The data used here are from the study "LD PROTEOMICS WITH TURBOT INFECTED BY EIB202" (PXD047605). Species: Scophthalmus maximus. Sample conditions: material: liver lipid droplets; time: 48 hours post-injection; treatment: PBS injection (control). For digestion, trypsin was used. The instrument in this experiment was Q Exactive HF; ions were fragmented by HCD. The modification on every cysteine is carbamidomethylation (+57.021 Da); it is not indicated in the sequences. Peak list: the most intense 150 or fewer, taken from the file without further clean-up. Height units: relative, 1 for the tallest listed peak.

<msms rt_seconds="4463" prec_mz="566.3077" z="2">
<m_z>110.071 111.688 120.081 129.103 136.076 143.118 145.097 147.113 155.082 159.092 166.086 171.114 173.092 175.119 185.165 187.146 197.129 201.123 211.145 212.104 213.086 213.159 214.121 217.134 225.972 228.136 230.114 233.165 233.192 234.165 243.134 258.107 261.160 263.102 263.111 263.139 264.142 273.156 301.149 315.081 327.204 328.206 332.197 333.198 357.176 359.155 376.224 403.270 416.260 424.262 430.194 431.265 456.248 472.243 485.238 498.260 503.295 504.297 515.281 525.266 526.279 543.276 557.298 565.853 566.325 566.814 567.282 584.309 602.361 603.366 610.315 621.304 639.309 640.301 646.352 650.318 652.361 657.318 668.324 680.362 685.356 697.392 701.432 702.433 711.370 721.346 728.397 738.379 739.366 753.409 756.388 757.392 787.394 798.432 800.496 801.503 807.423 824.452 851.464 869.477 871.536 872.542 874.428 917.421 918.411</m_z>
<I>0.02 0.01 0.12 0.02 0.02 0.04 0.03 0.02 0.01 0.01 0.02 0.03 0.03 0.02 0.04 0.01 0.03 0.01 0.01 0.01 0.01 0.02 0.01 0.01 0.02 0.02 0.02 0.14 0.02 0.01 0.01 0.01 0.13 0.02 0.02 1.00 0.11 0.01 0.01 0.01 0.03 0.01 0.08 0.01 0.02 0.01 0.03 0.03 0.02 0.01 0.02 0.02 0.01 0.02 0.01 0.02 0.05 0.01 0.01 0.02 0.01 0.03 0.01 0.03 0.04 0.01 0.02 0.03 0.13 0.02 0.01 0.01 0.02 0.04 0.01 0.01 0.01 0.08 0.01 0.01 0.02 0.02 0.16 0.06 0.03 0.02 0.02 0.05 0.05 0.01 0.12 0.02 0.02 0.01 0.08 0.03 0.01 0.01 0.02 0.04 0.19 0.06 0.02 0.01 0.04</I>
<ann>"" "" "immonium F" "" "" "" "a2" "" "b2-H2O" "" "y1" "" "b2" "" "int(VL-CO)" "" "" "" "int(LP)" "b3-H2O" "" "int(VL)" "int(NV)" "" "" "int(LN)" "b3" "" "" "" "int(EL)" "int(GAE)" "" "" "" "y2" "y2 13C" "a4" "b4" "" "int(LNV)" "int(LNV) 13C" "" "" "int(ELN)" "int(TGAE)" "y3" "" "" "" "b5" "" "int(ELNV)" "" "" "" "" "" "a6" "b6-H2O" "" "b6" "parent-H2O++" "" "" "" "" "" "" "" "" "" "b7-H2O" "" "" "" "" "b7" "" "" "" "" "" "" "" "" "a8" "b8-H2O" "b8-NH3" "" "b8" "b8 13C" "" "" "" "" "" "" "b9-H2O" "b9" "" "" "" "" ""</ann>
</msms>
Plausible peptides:
#1 ATGAELNVLPF [very strong]
Molecular formula: C52H82N12O16
Theoretical neutral mass: 1130.5972 Da
Neutral mass: 1130.601 Da
Specificity: one end was not made by the enzyme